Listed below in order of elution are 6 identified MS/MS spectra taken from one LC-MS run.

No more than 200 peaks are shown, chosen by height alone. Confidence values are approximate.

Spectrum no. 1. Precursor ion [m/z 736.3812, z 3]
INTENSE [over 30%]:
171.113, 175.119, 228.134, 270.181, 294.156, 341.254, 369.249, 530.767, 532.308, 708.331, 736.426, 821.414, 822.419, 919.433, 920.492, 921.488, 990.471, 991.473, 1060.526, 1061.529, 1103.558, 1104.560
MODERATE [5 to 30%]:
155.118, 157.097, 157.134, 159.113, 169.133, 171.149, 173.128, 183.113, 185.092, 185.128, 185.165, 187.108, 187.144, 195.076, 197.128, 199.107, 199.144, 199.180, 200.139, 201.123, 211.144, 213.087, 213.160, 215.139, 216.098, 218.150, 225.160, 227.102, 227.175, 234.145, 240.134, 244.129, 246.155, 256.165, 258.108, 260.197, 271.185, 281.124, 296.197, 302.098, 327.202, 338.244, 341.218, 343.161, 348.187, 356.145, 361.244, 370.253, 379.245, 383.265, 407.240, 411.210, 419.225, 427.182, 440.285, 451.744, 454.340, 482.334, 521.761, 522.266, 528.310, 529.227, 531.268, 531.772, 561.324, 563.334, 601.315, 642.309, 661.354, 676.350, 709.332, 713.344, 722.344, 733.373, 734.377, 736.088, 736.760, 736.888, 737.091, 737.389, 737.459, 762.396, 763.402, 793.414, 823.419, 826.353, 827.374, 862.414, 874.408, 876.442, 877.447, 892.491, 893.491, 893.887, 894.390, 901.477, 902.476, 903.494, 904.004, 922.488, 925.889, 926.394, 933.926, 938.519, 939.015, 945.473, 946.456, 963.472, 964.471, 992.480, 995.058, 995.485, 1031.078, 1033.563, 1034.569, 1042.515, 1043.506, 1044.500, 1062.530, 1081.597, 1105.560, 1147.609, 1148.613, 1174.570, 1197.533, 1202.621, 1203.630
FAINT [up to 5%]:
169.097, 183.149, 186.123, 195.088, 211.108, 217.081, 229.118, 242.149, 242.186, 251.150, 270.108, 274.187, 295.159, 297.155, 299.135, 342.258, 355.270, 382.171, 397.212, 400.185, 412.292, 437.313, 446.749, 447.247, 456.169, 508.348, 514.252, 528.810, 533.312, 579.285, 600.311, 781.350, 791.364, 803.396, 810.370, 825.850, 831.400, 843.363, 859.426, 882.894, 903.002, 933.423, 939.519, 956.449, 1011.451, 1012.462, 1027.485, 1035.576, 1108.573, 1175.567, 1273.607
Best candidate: VGHIN[+0.9840]GELVLNPSNTELANSK, probability 0.99
Mass error: -0.5 ppm
Fragment ions: b2 (157.097) | y2 (234.145) | int(NPS-H2O) (281.124) | b3 (294.156) | b3 13C (295.159) | int(NPS) (299.135) | int(N[+0.9840]GE) (302.098) | int(VLN) (327.202) | y3 (348.187) | a4 (379.245) | int(PSNT) (400.185) | b4 (407.240) | b8^2+ (411.210) | y4 (419.225) | int(LVLN) (440.285) | b9-H2O^2+ (451.744) | y10-H2O^2+ (521.761) | b5 (522.266) | int(PSNTE) (529.227) | y10^2+ (530.767) | y10^2+ 13C (531.268) | y10^2+ 13C2 (531.772) | y5 (532.308) | y5 13C (533.312) | b6 (579.285) | int(PSNTEL) (642.309) | y6 (661.354) | b7 (708.331) | b7 13C (709.332) | y7 (762.396) | y7 13C (763.402) | a8 (793.414) | b8-H2O (803.396) | b8 (821.414) | b8 13C (822.419) | b8 13C2 (823.419) | y8 (876.442) | y8 13C (877.447) | b9-H2O (902.476) | y9 (963.472) | y9 13C (964.471) | b10 (1033.563) | b10 13C (1034.569) | b10 13C2 (1035.576) | y10-H2O (1042.515) | y10-NH3 (1043.506) | y10 (1060.526) | y10 13C (1061.529) | y10 13C2 (1062.530) | b11 (1147.609) | b11 13C (1148.613) | y11 (1174.570) | y11 13C (1175.567)

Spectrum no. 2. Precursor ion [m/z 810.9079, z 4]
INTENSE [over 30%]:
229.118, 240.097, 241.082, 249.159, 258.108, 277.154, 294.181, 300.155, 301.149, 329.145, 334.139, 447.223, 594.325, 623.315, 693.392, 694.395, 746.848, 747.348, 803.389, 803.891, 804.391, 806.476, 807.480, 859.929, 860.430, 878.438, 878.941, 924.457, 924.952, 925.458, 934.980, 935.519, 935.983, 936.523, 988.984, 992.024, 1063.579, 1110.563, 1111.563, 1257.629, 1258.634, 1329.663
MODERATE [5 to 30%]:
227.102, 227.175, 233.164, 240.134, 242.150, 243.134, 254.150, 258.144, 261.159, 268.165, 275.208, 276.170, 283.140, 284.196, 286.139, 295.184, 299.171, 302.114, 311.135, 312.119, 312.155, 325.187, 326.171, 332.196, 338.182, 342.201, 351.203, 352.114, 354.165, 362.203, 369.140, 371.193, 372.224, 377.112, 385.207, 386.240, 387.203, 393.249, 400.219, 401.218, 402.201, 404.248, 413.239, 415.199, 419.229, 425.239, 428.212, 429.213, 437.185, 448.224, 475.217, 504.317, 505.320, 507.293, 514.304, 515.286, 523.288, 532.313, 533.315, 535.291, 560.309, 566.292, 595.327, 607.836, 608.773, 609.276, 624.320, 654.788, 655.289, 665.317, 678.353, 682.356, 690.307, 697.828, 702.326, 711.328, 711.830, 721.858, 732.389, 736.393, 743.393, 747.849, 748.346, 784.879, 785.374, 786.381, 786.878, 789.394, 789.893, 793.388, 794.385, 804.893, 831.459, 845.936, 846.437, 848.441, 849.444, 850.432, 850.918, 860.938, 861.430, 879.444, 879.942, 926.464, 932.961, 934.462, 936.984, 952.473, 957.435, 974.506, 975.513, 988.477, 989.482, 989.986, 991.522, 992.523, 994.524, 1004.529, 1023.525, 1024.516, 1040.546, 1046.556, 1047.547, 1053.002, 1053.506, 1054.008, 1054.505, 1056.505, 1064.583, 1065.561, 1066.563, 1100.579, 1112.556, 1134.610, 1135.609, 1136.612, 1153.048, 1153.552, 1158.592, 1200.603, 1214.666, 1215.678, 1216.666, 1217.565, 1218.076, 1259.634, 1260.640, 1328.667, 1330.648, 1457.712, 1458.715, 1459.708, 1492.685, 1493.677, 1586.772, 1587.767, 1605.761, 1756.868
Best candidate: IYC[+57.0215]ESFKGADHLALIEQEAQEIVSNVFK isolated at M+2, probability 0.98
Fragment ions: a2 (249.159) | y4^2+ (254.150) | y2-H2O (276.170) | b2 (277.154) | int(VSN-H2O) (283.140) | y2 (294.181) | y2 13C (295.184) | int(VSN) (301.149) | int(QEA-H2O) (311.135) | int(QEA) (329.145) | int(EIV) (342.201) | int(IEQ) (371.193) | int(C[+57.0215]ES) (377.112) | y3 (393.249) | int(VSNV) (400.219) | b3 (437.185) | y4 (507.293) | y9-H2O^2+ (523.288) | y5 (594.325) | y5 13C (595.327) | b11^2+ (654.788) | b11^2+ 13C (655.289) | y6 (693.392) | y6 13C (694.395) | b12^2+ (711.328) | b12^2+ 13C (711.830) | b13^2+ (746.848) | b13^2+ 13C (747.348) | b13^2+ 13C2 (747.849) | b13^2+ 13C3 (748.346) | b14^2+ (803.389) | b14^2+ 13C (803.891) | b14^2+ 13C2 (804.391) | b14^2+ 13C3 (804.893) | y7 (806.476) | y7 13C (807.480) | b15-H2O^2+ (850.918) | b15^2+ (859.929) | b15^2+ 13C (860.430) | b15^2+ 13C2 (860.938) | b16^2+ (924.457) | b16^2+ 13C (924.952) | b16^2+ 13C2 (925.458) | y8 (935.519) | y8 13C (936.523) | b17^2+ (988.477) | b17^2+ 13C (988.984) | b17^2+ 13C2 (989.482) | b17^2+ 13C3 (989.986) | y9-NH3 (1046.556) | b18^2+ (1053.002) | b18^2+ 13C (1053.506) | b18^2+ 13C2 (1054.008) | b18^2+ 13C3 (1054.505) | y9 (1063.579) | y9 13C (1064.583) | y10 (1134.610) | y10 13C (1135.609) | y10 13C2 (1136.612) | b13 (1492.685) | b13 13C (1493.677) | b14-H2O (1587.767) | b14 (1605.761)

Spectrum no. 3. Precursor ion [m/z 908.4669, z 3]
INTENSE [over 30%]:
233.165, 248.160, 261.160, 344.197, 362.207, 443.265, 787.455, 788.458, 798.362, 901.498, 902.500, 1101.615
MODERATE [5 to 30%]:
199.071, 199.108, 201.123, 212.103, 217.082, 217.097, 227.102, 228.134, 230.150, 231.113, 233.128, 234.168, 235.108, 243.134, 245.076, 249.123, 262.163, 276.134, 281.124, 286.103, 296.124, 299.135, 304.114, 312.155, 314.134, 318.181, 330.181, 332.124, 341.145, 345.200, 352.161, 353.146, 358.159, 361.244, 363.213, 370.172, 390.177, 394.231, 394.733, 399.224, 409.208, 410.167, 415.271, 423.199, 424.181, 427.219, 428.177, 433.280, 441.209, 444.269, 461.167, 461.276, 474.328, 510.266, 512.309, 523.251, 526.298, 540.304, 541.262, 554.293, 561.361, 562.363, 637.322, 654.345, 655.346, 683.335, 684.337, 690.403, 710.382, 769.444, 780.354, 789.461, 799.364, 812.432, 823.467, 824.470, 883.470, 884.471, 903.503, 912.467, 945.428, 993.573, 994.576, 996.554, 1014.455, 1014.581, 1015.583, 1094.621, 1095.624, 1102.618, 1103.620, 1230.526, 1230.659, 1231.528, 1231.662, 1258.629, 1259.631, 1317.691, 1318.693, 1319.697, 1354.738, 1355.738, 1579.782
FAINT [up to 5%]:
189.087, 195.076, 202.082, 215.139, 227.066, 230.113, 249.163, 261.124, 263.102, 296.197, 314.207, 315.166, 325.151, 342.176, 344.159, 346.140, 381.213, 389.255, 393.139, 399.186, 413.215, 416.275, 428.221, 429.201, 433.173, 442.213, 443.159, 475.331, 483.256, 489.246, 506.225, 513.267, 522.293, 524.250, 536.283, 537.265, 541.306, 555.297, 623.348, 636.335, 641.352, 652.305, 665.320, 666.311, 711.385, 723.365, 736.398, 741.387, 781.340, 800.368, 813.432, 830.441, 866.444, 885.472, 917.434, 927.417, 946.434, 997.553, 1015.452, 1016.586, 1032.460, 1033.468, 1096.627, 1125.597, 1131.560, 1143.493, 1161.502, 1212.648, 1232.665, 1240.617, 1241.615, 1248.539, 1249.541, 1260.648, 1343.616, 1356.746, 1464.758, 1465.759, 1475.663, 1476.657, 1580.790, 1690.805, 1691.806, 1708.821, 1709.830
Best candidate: LFTVPNSAALEDFSESINPESLITK isolated at M+1, probability 0.99
Fragment ions: int(SE-CO) (189.087) | int(SE-H2O) (199.071) | int(PE-CO) (199.108) | int(TV) (201.123) | int(NS) (202.082) | int(PN) (212.103) | int(IT) (215.139) | int(SE) (217.082) | int(FS-H2O) (217.097) | int(ED-H2O) (227.066) | int(PE) (227.102) | int(IN) (228.134) | int(SAA) (230.113) | y2-H2O (230.150) | int(FT-H2O) (231.113) | a2 (233.165) | a2 13C (234.168) | int(FS) (235.108) | int(LE) (243.134) | int(ED) (245.076) | y2 (248.160) | int(FT) (249.123) | y2 13C (249.163) | b2 (261.160) | b2 13C (262.163) | int(DF) (263.102) | int(PNS-H2O) (281.124) | int(SES-H2O) (286.103) | int(PES-H2O) (296.124) | int(SLI-H2O) (296.197) | int(PNS) (299.135) | int(SES) (304.114) | int(PES) (314.134) | int(SLI) (314.207) | int(SIN) (315.166) | int(NPE) (341.145) | b3-H2O (344.197) | b3-H2O 13C (345.200) | int(LED) (358.159) | y3 (361.244) | b3 (362.207) | b3 13C (363.213) | int(PNSA) (370.172) | y7^2+ (394.231) | y7^2+ 13C (394.733) | int(PESL) (427.219) | int(NPES) (428.177) | int(PESL) 13C (428.221) | a4 (433.280) | int(PNSAA) (441.209) | int(PNSAA) 13C (442.213) | b4-H2O (443.265) | b4-H2O 13C (444.269) | b4 (461.276) | y4 (474.328) | y4 13C (475.331) | int(PESLI) (540.304) | int(PESLI) 13C (541.306) | int(PNSAAL) (554.293) | int(PNSAAL) 13C (555.297) | y5 (561.361) | y5 13C (562.363) | int(PESLIT) (641.352) | y6 (690.403) | b7-H2O (741.387) | y7-H2O (769.444) | y7 (787.455) | y7 13C (788.458) | y7 13C2 (789.461) | b8-H2O (812.432) | b8-H2O 13C (813.432) | b8 (830.441) | b9-H2O (883.470) | y8-NH3 (884.471) | y8-NH3 13C (885.472) | y8 (901.498) | y8 13C (902.500) | y8 13C2 (903.503) | b10-H2O (996.554) | b10-H2O 13C (997.553) | y10 (1101.615) | y10 13C (1102.618) | y10 13C2 (1103.620) | b11-H2O (1125.597) | y21^2+ (1131.560) | y11-H2O (1212.648) | y11 (1230.659) | y11 13C (1231.662) | y11 13C2 (1232.665) | b12-H2O (1240.617) | b12-H2O 13C (1241.615) | b12 (1258.629) | b12 13C (1259.631) | y12 (1317.691) | y12 13C (1318.693) | y12 13C2 (1319.697) | y13 (1464.758) | y13 13C (1465.759) | y14 (1579.782) | y14 13C (1580.790) | b16-H2O (1690.805) | b16-H2O 13C (1691.806)

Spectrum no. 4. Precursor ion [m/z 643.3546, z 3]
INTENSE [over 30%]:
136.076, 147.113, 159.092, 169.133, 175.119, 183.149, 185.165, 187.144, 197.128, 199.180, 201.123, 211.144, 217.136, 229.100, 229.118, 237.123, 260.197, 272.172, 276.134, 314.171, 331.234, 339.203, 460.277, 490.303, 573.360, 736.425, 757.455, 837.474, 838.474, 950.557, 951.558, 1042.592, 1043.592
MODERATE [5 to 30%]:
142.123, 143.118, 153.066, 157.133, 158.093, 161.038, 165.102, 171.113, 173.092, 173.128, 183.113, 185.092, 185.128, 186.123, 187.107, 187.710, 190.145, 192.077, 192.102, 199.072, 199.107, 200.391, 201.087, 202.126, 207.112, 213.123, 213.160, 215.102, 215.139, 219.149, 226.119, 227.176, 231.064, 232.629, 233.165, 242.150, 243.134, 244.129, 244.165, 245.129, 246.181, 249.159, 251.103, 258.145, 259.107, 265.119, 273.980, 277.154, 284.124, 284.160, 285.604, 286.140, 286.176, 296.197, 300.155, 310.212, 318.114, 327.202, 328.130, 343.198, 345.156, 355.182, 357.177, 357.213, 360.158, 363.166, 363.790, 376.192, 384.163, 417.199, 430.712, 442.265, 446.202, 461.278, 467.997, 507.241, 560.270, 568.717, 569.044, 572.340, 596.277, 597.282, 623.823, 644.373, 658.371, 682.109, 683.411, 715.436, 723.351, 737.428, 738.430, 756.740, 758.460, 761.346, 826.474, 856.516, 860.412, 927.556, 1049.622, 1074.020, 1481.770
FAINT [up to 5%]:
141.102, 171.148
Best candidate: FQSTIDSVVLTYLEALK isolated at M+1, probability 0.99
Fragment ions: imm Y (136.076) | y1 (147.113) | b2-NH3 (259.107) | y2 (260.197) | b2 (276.134) | int(SVV) (286.176) | int(LEA) (314.171) | y3 (331.234) | b3-H2O (345.156) | b3 (363.166) | int(STID) (417.199) | y4-H2O (442.265) | b4-H2O (446.202) | y4 (460.277) | y4 13C (461.278) | int(TYLE) (507.241) | b5-NH3 (560.270) | y5 (573.360) | y6 (736.425) | y6 13C (737.428) | y6 13C2 (738.430) | b7-H2O (761.346) | y7 (837.474) | y7 13C (838.474) | b8-H2O (860.412) | y8 (950.557) | y8 13C (951.558) | y9 (1049.622)

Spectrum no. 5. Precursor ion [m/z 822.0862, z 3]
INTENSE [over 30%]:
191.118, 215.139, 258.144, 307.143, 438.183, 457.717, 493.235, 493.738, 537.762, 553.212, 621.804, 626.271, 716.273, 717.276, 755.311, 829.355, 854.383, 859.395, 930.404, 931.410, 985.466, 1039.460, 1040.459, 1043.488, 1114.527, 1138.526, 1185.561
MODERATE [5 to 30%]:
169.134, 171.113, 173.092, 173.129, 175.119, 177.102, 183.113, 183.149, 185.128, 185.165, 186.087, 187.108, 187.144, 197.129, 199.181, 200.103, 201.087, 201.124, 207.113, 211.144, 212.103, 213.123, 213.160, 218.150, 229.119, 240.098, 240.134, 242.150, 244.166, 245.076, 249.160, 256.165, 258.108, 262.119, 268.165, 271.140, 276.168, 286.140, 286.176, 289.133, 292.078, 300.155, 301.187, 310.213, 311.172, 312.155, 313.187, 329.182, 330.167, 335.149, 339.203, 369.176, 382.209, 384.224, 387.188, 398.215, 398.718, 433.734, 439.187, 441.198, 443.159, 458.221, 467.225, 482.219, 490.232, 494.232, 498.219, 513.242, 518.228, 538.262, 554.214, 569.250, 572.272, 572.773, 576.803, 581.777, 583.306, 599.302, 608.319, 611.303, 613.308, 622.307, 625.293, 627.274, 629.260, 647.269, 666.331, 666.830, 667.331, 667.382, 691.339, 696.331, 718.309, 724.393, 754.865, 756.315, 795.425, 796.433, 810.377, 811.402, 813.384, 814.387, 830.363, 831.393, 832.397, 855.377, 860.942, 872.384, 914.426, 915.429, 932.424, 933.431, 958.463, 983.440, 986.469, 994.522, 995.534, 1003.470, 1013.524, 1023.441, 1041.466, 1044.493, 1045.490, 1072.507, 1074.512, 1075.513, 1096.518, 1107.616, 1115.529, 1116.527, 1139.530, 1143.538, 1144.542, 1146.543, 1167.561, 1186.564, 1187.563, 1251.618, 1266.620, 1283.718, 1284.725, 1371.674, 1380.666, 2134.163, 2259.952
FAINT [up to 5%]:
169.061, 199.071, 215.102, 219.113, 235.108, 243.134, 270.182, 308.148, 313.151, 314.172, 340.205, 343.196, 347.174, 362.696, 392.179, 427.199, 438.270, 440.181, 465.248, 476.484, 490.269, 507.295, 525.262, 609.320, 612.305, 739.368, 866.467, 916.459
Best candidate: AFPVDEGILAAQLVGQVEGSFC[+57.0215]R isolated at M+1, probability 0.90
Fragment ions: y1 (175.119) | a2 (191.118) | b2 (219.113) | y2 (335.149) | y3 (482.219) | y4 (569.250) | y5 (626.271) | y5 13C (627.274) | y6 (755.311) | y6 13C (756.315) | b8-H2O (811.402) | y7 (854.383) | b10 (1013.524) | y9 (1039.460) | y9 13C (1040.459) | y9 13C2 (1041.466) | y10 (1138.526) | y10 13C (1139.530) | y11 (1251.618)

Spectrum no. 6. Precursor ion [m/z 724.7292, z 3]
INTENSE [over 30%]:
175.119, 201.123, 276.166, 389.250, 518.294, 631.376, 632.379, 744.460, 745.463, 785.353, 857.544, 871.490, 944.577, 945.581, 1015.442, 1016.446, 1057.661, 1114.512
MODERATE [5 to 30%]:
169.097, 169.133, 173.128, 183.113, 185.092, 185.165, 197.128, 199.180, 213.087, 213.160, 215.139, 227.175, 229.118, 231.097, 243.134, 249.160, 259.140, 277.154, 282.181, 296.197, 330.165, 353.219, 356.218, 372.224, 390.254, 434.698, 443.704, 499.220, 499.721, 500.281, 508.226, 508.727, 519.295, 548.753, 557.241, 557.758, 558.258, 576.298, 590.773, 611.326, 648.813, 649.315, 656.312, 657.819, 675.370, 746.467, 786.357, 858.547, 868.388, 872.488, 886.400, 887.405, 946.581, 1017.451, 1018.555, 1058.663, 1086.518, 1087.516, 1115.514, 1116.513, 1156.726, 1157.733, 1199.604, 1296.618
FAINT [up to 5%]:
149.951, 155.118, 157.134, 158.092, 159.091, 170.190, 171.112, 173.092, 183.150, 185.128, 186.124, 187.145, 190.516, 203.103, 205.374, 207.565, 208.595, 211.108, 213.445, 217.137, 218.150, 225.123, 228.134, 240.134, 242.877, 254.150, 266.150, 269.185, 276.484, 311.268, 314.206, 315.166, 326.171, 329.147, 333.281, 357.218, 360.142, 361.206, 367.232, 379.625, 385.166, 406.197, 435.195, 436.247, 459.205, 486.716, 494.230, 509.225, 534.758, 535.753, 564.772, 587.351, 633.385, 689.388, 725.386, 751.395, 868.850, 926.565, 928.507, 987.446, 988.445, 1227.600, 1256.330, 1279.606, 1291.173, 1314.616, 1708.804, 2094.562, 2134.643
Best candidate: GNRNDVETEVISLILELTR isolated at M+1, probability 0.99
Fragment ions: y1-NH3 (158.092) | int(IS-CO) (173.128) | y1 (175.119) | int(IS-H2O) (183.113) | int(VI-CO) (185.165) | y3-H2O^2+ (186.124) | int(LT-CO) (187.145) | int(LT-H2O) (197.128) | int(LI-CO) (199.180) | int(IS) (201.123) | int(ET-CO) (203.103) | int(VE-H2O) (211.108) | int(ET-H2O) (213.087) | int(VI) (213.160) | int(LT) (215.139) | int(LE-H2O) (225.123) | int(LI) (227.175) | int(VE) (229.118) | int(ET) (231.097) | int(LE) (243.134) | y2-NH3 (259.140) | y2 (276.166) | int(ISL-H2O) (296.197) | int(ISL) (314.206) | int(NDV) (329.147) | int(VET) (330.165) | int(ILE) (356.218) | int(ETE) (360.142) | y3-NH3 (372.224) | y3 (389.250) | y3 13C (390.254) | b8-H2O^2+ (434.698) | b8^2+ (443.704) | int(VETE) (459.205) | b9-H2O^2+ (499.220) | b9-H2O^2+ 13C (499.721) | y4-H2O (500.281) | b9^2+ (508.226) | b9^2+ 13C (508.727) | b9^2+ 13C2 (509.225) | y4 (518.294) | y4 13C (519.295) | b10-H2O^2+ (548.753) | b5 (557.241) | b10^2+ (557.758) | b10^2+ 13C (558.258) | y5 (631.376) | y5 13C (632.379) | y5 13C2 (633.385) | b12-H2O^2+ (648.813) | b12-H2O^2+ 13C (649.315) | b6 (656.312) | b12^2+ (657.819) | y6 (744.460) | y6 13C (745.463) | y6 13C2 (746.467) | b7 (785.353) | b7 13C (786.357) | y7 (857.544) | y7 13C (858.547) | b8-H2O (868.388) | b8 (886.400) | b8 13C (887.405) | y8-H2O (926.565) | y8 (944.577) | y8 13C (945.581) | y8 13C2 (946.581) | a9 (987.446) | a9 13C (988.445) | b9 (1015.442) | b9 13C (1016.446) | b9 13C2 (1017.451) | y9 (1057.661) | y9 13C (1058.663) | a10 (1086.518) | a10 13C (1087.516) | b10 (1114.512) | b10 13C (1115.514) | b10 13C2 (1116.513) | y10 (1156.726) | y10 13C (1157.733) | a11 (1199.604) | b11 (1227.600) | b12-H2O (1296.618) | b12 (1314.616)

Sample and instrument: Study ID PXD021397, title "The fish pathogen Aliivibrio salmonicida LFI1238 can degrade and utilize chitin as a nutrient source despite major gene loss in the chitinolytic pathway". Species of origin: Aliivibrio salmonicida LFI1238. The study tests whether the fish pathogen Aliivibrio salmonicida LFI1238 can degrade and use chitin despite gene decay in its chitinolytic pathway. Proteomics was done on cultures grown on beta-chitin as the sole carbon source, split into supernatant, cell pellet and substrate-bound fractions, to detect the chitinase and lytic polysaccharide monooxygenases. Sample conditions: strain: LFI1238; medium: minimal medium with 1% beta-chitin as sole carbon source; time: mid-exponential phase. Digest: trypsin. Instrument: Q Exactive, HCD.